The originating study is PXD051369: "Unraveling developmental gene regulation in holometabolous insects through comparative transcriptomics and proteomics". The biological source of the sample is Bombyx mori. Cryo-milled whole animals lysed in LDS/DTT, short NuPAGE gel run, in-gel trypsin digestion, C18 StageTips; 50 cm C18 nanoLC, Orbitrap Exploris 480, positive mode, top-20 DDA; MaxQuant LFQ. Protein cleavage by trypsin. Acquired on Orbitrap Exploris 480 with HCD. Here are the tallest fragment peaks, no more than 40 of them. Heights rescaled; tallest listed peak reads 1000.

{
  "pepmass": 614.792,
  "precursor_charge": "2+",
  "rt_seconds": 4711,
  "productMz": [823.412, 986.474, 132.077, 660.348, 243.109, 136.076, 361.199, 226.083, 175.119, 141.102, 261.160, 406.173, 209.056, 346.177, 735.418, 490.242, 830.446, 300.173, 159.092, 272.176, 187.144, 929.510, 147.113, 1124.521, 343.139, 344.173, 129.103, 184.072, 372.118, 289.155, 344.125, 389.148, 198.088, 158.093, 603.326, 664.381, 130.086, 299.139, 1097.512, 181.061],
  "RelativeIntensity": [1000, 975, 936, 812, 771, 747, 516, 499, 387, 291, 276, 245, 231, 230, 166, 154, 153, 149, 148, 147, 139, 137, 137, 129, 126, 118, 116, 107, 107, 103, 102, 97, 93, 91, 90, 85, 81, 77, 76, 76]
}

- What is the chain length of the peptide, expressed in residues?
  Residue count: 9.

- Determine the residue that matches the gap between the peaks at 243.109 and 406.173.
  The separation is 163.064, consistent with tyrosine (Y) at residue mass 163.063.

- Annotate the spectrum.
  136.076 [imm(Y)], 158.093 [y1-NH3], 159.092 [imm(W)], 175.119 [y1], 226.083 [b2-NH3], 243.109 [b2], 344.173 [y2-NH3], 361.199 [y2], 389.148 [b3-NH3], 406.173 [b3], 490.242 [y3], 603.326 [y4], 660.348 [y5], 823.412 [y6], 986.474 [y7], 1097.512 [y8-NH3]

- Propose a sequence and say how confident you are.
  NQYYGLEWR 99%

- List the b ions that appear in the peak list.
  b2 and b3.